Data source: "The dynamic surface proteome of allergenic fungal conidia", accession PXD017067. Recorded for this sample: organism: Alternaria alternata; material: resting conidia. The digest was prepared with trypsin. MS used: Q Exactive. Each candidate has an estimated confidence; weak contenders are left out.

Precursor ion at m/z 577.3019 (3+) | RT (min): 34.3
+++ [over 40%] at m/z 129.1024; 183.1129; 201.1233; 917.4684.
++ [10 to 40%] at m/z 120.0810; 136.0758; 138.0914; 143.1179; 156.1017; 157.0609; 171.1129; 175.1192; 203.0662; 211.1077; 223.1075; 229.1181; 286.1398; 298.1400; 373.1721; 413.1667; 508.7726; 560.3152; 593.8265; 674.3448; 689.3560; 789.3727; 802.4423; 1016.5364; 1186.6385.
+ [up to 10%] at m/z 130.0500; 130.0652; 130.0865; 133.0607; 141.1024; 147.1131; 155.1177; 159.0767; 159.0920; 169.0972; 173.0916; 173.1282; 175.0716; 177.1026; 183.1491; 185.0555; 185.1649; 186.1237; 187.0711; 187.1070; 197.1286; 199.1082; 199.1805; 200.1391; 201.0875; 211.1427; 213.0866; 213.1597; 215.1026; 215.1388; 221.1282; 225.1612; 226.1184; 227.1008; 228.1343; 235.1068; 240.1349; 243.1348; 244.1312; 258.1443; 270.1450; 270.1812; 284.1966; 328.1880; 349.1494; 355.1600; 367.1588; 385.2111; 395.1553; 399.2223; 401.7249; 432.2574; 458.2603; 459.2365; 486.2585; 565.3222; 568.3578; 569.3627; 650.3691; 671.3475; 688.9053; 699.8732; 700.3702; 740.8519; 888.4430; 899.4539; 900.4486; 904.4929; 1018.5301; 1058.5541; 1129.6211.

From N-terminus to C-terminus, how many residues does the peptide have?
15 residues in total.

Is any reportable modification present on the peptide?
No modification to report.

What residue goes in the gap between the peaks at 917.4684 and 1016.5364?
Gap: 99.0680 | Match: valine (V) | Residue mass: 99.0684

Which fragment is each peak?
- 147.1131: y1
- 432.2574: y3
- 560.3152: y4
- 689.3560: y5
- 802.4423: y6
- 401.7249: y6(2+)
- 917.4684: y7
- 459.2365: y7(2+)
- 1016.5364: y8
- 508.7726: y8(2+)
- 1129.6211: y9
- 1186.6385: y10
- 593.8265: y10(2+)
- 650.3691: y11(2+)
- 229.1181: b2
- 129.1024: y1-18
- 130.0865: y1-17
- 671.3475: y5-18
- 899.4539: y7-18
- 900.4486: y7-17
- 211.1077: b2-18
- 298.1400: b3-18
- 413.1667: b4-18
- 201.1233: a2
- 270.1812: int(GLV)
- 284.1966: int(IGL)
- 286.1398: int(DIG)
- 328.1880: int(LVD)
- 373.1721: int(SDIG)
- 385.2111: int(GLVD)
- 399.2223: int(DIGL)

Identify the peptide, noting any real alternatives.
EVSDIGLVDLEQERK
Confidence in the match: 0.99

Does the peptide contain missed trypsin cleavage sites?
Total missed: 1 (after R14).

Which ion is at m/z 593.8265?
The signal at m/z 593.8265 is annotated y10(2+): the last 10 residues (GLVDLEQERK), charge 2+.

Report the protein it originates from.
Phenylalanine--tRNA ligase beta subunit (AA0117_g7218, A0A4Q4ND17, Alternaria alternata), residues 468 to 482; the same sequence is also encoded elsewhere (other genes: 1).